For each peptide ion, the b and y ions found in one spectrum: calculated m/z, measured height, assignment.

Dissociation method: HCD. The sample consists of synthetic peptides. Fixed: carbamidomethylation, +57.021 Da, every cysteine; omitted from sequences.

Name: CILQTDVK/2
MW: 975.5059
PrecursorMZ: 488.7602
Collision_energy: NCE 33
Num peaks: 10
147.11 413 y1
246.18 534 y2
274.12 365 b2
361.21 100 y3
387.21 59 b3
462.26 265 y4
515.26 17 b4
590.31 210 y5
703.40 999 y6
816.48 89 y7

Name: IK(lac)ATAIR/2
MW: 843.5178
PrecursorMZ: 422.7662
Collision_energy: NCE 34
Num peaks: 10
175.12 302 y1
288.20 65 y2
314.21 80 b2
359.24 75 y3
366.22 33 y6++
385.24 24 b3
460.29 218 y4
531.32 999 y5
557.33 10 b5
731.44 633 y6

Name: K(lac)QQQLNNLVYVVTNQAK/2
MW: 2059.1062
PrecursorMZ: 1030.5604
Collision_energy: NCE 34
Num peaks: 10
147.11 999 y1
218.15 619 y2
329.18 526 b2
457.24 235 b3
460.25 191 y4
561.30 477 y5
585.30 155 b4
660.37 326 y6
759.44 139 y7
922.50 331 y8

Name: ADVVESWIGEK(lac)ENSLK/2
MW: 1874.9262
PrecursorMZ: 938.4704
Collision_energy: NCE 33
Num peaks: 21
147.11 121 y1
187.07 60 b2
260.20 48 y2
286.14 526 b3
347.23 79 y3
385.21 132 b4
461.27 158 y4
514.25 60 b5
545.29 12 y9++
590.31 143 y5
601.28 58 b6
787.36 29 b7
790.43 198 y6
900.45 10 b8
919.47 93 y7
976.49 999 y8
1089.58 487 y9
1275.66 225 y10
1362.69 368 y11
1491.73 224 y12
1590.80 50 y13

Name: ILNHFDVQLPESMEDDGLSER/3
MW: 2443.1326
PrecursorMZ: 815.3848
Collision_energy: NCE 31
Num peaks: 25
175.12 772 y1
227.18 84 b2
304.16 130 y2
341.22 491 b3
370.69 44 b6++
391.19 250 y3
484.25 306 b8++
504.28 722 y4
526.22 113 y9++
561.30 826 y5
625.35 187 b5
676.33 512 y6
682.79 442 y12++
739.33 88 y13++
740.37 199 b6
791.35 476 y7
839.44 264 b7
920.40 808 y8
967.50 896 b8
1051.44 59 y9
1080.58 752 b9
1138.47 591 y10
1267.51 165 y11
1306.68 96 b11
1364.56 999 y12

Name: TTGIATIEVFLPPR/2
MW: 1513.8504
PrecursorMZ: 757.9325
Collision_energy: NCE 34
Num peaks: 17
175.12 229 y1
203.10 142 b2
260.12 220 b3
272.17 27 y2
369.22 722 y3
373.21 81 b4
444.25 32 b5
482.31 153 y4
545.29 15 b6
629.38 223 y5
728.45 260 y6
857.49 570 y7
970.57 370 y8
1071.62 639 y9
1142.66 999 y10
1255.74 55 y11
1312.76 292 y12

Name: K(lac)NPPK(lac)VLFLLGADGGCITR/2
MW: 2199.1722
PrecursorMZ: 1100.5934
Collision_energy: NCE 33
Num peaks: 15
175.12 461 y1
276.17 125 y2
315.17 999 b2
389.25 48 y3
412.22 288 b3
509.27 158 b4
606.30 43 y5
663.32 62 y6
709.39 62 b5
808.46 198 b6
906.41 308 y9
921.54 69 b7
963.01 63 b17++
1068.61 73 b8
1181.69 59 b9

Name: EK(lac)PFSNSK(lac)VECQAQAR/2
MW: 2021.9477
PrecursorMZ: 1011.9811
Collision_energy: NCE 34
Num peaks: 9
175.12 557 y1
246.16 155 y2
330.17 351 b2
374.21 353 y3
427.22 58 b3
445.25 243 y4
573.31 201 y5
862.39 999 b7
1161.58 368 b9